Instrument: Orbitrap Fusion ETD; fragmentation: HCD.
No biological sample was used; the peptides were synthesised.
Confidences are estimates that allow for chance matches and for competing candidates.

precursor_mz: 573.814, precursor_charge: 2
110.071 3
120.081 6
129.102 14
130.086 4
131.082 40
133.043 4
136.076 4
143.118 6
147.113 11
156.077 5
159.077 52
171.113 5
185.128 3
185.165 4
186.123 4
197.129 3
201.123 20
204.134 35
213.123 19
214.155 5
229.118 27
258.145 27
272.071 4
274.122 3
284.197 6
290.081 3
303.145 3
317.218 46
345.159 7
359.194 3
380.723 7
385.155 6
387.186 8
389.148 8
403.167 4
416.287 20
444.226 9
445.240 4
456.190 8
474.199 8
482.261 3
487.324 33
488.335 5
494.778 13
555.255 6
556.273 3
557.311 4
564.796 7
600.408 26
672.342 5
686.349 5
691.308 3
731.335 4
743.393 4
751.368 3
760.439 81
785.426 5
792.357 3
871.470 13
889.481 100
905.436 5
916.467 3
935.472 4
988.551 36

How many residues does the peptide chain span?
11 amino acid residues.

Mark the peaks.
147.11: y_1, 204.13: y_2, 317.22: y_3, 416.29: y_4, 487.32: y_5, 600.41: y_6, 760.44: y_7, 380.72: y_7^2, 889.48: y_8, 445.24: y_8^2, 988.55: y_9, 494.78: y_9^2, 159.08: b_2, 258.15: b_3, 387.19: b_4, 731.34: b_7, 129.10: y_1-H2O, 130.09: y_1-NH3, 186.12: y_2-H2O, 871.47: y_8-H2O, 131.08: a_2, 359.19: a_4, 143.12: int AV-CO, 171.11: int AV, 185.13: int IA, 201.12: int VE-CO, 229.12: int VE, 272.07: int EC[Carbamidomethyl]-H2O, 274.12: int C[Carbamidomethyl]I, 284.20: int IAV, 290.08: int EC[Carbamidomethyl], 345.16: int C[Carbamidomethyl]IA, 385.16: int EC[Carbamidomethyl]I-H2O, 389.15: int VEC[Carbamidomethyl], 403.17: int EC[Carbamidomethyl]I, 444.23: int C[Carbamidomethyl]IAV, 474.20: int EC[Carbamidomethyl]IA, 133.04: immonium C(cam), 488.34: y_5 M+1

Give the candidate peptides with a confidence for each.
SAVEC[Carbamidomethyl]IAVLGK (secure, 99%)

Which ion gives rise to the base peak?
m/z 889.481 corresponds to y_8, i.e. the last 8 residues (ECIAVLGK), charge 1+.